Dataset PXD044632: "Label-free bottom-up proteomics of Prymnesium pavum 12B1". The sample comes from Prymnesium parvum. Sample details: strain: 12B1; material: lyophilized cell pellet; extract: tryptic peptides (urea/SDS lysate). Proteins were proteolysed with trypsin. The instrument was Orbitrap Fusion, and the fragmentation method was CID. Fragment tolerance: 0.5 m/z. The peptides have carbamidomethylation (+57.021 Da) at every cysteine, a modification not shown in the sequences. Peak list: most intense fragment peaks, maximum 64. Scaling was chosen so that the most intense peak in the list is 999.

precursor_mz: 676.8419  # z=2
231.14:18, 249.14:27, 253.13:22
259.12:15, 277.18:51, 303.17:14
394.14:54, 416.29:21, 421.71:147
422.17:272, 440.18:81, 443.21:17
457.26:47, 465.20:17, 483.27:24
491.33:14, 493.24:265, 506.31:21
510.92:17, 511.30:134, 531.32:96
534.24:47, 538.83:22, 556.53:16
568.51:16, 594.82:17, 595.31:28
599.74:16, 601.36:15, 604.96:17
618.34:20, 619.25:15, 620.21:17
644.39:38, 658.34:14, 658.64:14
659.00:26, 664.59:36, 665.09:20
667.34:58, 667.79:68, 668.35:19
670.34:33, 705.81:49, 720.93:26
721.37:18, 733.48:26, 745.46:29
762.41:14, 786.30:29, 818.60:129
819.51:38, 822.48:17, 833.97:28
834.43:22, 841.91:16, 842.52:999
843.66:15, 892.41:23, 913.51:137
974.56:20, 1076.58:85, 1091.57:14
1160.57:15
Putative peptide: EFYAPTLDQIR [0.99]
Intensity explained: 69%; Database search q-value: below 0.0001; Source protein: Serine/threonine-protein phosphatase (AB1Y20_007854, A0AB34IUW8); Residues: 440-450; Species: Prymnesium parvum; Observed mass: 1351.669 Da; Stretches of unproven order: E1-F2, Q9-R11
Ion assignments: a2 249.14, b2 277.18, y3 416.29, y7(2+) 421.71, b3-H2O 422.17, b3 440.18, y8(2+) 457.26, a4 483.27, b4-H2O 493.24, b4 511.30, y4 531.32, y9(2+) 538.83, y5 644.39, p-H2O(2+) 667.79, y6 745.46, y7 842.52, y7+i 843.66, y8 913.51, y9 1076.58